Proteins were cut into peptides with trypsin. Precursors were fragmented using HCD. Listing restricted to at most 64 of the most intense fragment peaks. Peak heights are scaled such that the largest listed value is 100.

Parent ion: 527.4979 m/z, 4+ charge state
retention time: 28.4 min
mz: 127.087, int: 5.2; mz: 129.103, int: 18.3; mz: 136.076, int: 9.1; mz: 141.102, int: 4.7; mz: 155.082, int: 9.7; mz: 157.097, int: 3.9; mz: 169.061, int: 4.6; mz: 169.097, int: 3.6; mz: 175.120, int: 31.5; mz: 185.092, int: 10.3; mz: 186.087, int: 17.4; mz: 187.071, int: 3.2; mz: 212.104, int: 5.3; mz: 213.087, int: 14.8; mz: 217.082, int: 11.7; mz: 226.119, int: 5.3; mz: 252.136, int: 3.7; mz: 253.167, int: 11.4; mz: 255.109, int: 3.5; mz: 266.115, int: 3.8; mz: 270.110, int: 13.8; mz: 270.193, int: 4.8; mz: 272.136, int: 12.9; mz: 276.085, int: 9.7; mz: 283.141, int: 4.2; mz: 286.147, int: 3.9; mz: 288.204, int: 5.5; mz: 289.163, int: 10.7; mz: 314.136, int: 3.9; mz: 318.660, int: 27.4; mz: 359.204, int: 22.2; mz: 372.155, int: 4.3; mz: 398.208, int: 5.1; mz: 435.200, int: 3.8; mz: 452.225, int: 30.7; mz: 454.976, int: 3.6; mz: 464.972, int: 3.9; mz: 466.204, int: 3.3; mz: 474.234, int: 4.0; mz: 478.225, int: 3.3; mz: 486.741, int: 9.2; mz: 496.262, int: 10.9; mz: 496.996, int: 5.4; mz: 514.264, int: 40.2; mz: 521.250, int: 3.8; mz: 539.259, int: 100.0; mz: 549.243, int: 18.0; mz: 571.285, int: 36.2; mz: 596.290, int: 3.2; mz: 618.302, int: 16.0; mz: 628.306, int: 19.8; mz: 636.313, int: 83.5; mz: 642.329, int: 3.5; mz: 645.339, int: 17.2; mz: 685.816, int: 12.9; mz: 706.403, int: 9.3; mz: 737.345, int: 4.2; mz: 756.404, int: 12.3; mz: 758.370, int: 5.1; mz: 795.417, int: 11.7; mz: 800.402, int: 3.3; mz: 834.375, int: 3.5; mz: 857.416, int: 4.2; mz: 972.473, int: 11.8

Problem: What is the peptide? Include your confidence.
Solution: LREDNKTDEGPDTPSYNR (99%)

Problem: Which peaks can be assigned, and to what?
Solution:
127.087 b2-NH3++
136.076 immonium Y
155.082 int. GP
157.097 int. PS-CO
169.061 int. EG-H2O
175.120 y1
185.092 int. PS
187.071 int. EG
213.087 int. PD
217.082 int. TD
253.167 b2-NH3
270.110 int. GPD
270.193 b2
272.136 y2-NH3
289.163 y2
314.136 int. PDT
318.660 y5++
435.200 y3-NH3
452.225 y3
478.225 b8-NH3++
486.741 b8++
514.264 b4
521.250 y4-H2O
539.259 y4
618.302 y5-H2O
628.306 b5
636.313 y5
685.816 b12++
756.404 b6
834.375 y7-H2O
972.473 b8